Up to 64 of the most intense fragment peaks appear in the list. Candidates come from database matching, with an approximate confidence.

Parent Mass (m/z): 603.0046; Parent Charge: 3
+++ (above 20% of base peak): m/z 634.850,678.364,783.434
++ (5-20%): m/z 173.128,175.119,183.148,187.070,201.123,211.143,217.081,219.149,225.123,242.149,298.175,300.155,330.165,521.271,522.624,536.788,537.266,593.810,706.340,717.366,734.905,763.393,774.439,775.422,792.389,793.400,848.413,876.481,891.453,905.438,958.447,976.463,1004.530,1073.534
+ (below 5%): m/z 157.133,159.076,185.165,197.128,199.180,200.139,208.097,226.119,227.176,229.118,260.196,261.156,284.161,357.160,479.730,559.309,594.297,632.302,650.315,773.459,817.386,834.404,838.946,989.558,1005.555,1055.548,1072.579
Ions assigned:
173.128: int LS-CO
175.119: y1
183.148: int PL-CO
197.128: int PV
201.123: int LS
211.143: int PL
225.123: b2-NH3
226.119: int QP
229.118: int DI
242.149: b2
284.161: int SPV
298.175: int PLS
522.624: y14³⁺
536.788: y9²⁺
634.850: y11²⁺
678.364: y12²⁺
734.905: y13²⁺
773.459: y6
783.434: y14²⁺
838.946: y15-NH3²⁺
1055.548: y9-NH3
1072.579: y9
Likeliest peptide: LQPLSPVPSDIEISRR
Probability correct: 90%
Modified residues: none
Calculated mass: 1805.9999 Da
Intensity explained: 55%
Backbone bonds with an ion: 7 of 15
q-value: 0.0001
Protein: Monofunctional C1-tetrahydrofolate synthase, mitochondrial (Mthfd1l, G3GU10)
Taxon: Cricetulus griseus
Observed mass: 1805.992 Da
Order taken from the database: L1-Q2, P6-V7, P8-D10, I11-R15
Likely co-fragmented peptide: TDLLLEPYNK, charge 2, m/z 603.32; its peaks: b2 217.081, y2 261.156, b3 330.165, y4 521.271, y5 650.315, y6 763.393, y7 876.481, y8 989.558

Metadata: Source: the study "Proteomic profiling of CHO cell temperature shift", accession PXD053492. This one is from Cricetulus griseus. The sample: strain: CHO-K1 (monoclonal antibody producing); material: cells; medium: SFM-II; treatment: temperature shift to 31 °C. Proteins were proteolysed with trypsin. Acquisition details: instrument Orbitrap Eclipse, fragmentation HCD.